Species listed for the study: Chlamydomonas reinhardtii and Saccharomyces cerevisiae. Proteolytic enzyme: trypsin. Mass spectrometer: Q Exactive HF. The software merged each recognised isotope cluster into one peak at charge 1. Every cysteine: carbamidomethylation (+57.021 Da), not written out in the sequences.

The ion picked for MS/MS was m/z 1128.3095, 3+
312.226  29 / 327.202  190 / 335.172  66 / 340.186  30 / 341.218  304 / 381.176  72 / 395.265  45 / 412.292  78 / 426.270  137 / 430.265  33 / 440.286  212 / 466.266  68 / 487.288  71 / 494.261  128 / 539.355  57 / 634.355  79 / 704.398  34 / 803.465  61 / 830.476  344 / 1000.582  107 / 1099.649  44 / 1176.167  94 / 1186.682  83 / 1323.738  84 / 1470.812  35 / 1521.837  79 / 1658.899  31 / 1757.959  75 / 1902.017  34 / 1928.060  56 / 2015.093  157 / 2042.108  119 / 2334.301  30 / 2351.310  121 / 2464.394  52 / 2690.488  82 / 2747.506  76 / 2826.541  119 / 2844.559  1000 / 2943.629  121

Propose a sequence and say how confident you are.
INLVVPGPELPLVNGITSVFHSVGIPVFGPSVK
Match confidence: near certain, 99%

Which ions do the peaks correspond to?
430.265 [y4] | 487.288 [y5] | 634.355 [y6] | 830.476 [y8] | 1000.582 [y10] | 1099.649 [y11] | 1186.682 [y12] | 1323.738 [y13] | 1470.812 [y14] | 1757.959 [y17] | 1928.060 [y19] | 2042.108 [y20] | 2351.310 [y23] | 1176.167 [y23++] | 2464.394 [y24] | 2690.488 [y26] | 2747.506 [y27] | 2844.559 [y28] | 2943.629 [y29] | 341.218 [b3] | 440.286 [b4] | 539.355 [b5] | 2334.301 [y23-NH3] | 2826.541 [y28-H2O] | 412.292 [a4] | 312.226 [internal LVV] | 327.202 [internal NLV] | 340.186 [internal PEL] | 381.176 [internal PGPE] | 426.270 [internal NLVV] | 494.261 [internal PGPEL]

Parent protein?
Bifunctional purine biosynthetic protein ADE5,7 (ADE57, P07244, Saccharomyces cerevisiae), residues 70 to 102.

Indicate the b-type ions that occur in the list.
b3, b4 and b5.

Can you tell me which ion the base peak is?
Peak at m/z 2844.559, assigned y28: the last 28 residues (PGPELPLVNGITSVFHSVGIPVFGPSVK), charge 1+.

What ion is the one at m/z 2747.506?
m/z: 2747.506 | Ion: y27 | Description: the last 27 residues (GPELPLVNGITSVFHSVGIPVFGPSVK), charge 1+